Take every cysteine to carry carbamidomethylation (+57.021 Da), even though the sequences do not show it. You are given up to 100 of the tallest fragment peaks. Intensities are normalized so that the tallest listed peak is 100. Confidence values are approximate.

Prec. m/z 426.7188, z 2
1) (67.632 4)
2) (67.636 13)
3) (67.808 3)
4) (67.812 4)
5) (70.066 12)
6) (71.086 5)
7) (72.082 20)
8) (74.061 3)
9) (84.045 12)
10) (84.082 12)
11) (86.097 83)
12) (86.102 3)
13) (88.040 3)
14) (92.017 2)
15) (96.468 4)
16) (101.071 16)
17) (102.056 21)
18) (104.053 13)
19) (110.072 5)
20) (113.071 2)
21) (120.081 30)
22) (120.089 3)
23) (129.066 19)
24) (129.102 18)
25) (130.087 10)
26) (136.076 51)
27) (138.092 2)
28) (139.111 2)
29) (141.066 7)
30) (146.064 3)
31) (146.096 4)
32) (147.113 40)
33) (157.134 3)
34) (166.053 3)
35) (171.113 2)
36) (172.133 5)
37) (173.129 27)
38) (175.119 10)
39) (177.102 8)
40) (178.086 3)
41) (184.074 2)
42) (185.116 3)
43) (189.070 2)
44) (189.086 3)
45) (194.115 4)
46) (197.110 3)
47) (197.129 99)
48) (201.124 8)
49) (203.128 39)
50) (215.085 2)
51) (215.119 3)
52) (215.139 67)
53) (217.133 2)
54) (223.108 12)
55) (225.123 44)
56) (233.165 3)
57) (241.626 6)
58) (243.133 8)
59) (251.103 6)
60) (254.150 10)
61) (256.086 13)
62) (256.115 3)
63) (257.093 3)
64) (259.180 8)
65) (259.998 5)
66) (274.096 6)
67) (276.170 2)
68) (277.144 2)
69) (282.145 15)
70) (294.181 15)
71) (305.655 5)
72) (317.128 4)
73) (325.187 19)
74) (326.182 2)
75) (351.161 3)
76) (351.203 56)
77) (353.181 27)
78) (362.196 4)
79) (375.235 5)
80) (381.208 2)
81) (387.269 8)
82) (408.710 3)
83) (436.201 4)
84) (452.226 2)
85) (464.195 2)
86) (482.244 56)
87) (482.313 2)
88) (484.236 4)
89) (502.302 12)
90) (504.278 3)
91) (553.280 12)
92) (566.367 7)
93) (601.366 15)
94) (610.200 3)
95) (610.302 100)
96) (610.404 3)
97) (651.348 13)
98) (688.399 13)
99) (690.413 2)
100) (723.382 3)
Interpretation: ELGAMGFK
Probability correct: 0.99
Modifications: none; Molecular formula: C38H61N9O11S; Mass error: +2.3 ppm; Bond coverage: 7 of 7; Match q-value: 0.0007; Precursor neutral mass: 851.423 Da
Assignments:
y1: 147.113
y2: 294.181
y3: 351.203
y4: 482.244
y4++: 241.626
y5: 553.280
y5++: 277.144
y6: 610.302
y6++: 305.655
y7: 723.382
y7++: 362.196
b2: 243.133
y1-H2O: 129.102
y1-NH3: 130.087
y2-H2O: 276.170
b2-H2O: 225.123
b3-H2O: 282.145
b4-H2O: 353.181
a1: 102.056
a2: 215.139
int. GA-CO: 101.071
int. GA: 129.066
int. LG: 171.113
int. MG: 189.070
int. GAMG: 317.128
Imm-E-H2O: 84.045
Imm-K-NH3: 84.082
Imm-L/I: 86.097
Imm-M: 104.053
Imm-F: 120.081

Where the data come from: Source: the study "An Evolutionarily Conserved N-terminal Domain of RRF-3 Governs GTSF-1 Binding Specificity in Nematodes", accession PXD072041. The study's record names Caenorhabditis briggsae and Pristionchus pacificus. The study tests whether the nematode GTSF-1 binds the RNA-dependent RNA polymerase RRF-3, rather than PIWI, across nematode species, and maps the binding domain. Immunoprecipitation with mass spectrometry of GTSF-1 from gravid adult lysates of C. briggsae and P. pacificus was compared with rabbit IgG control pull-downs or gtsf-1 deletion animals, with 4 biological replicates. Proteolysis was carried out with trypsin. Instrument: Q Exactive Plus (fragmentation by HCD).